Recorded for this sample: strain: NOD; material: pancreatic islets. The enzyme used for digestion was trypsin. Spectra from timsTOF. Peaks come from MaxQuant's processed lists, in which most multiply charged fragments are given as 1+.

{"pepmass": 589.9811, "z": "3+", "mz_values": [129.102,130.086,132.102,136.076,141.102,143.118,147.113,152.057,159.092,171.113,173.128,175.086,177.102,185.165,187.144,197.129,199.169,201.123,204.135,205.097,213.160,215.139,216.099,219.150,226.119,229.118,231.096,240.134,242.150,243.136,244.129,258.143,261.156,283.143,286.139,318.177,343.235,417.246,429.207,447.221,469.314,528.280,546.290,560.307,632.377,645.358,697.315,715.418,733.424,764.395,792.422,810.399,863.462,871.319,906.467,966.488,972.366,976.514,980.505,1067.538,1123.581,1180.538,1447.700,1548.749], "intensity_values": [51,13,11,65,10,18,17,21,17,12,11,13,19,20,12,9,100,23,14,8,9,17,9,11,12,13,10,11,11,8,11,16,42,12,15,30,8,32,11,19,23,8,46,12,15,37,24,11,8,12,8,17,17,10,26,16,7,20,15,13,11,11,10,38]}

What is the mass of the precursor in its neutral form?
Using (m/z − 1.00728) × 3, the mass is 1766.921 Da.

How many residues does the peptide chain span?
Residue count: 17.

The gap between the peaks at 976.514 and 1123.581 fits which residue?
Subtraction gives 147.067, which matches the residue mass of phenylalanine (F) (147.068).

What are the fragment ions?
129.10 -> y_1-H2O, 130.09 -> y_1-NH3, 136.08 -> imm. Y, 141.10 -> b_3-H2O 2+, 147.11 -> y_1, 242.15 -> int(LGA), 244.13 -> y_2-NH3, 261.16 -> y_2, 286.14 -> int(VEG), 417.25 -> y_4, 469.31 -> b_5, 528.28 -> y_5-H2O, 546.29 -> y_5, 632.38 -> b_6, 645.36 -> y_6, 715.42 -> b_7-H2O, 733.42 -> b_7, 792.42 -> y_7, 906.47 -> y_9, 976.51 -> b_10, 1123.58 -> b_11

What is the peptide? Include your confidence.
  KLGAVYTEGGFVEGVNK - very strong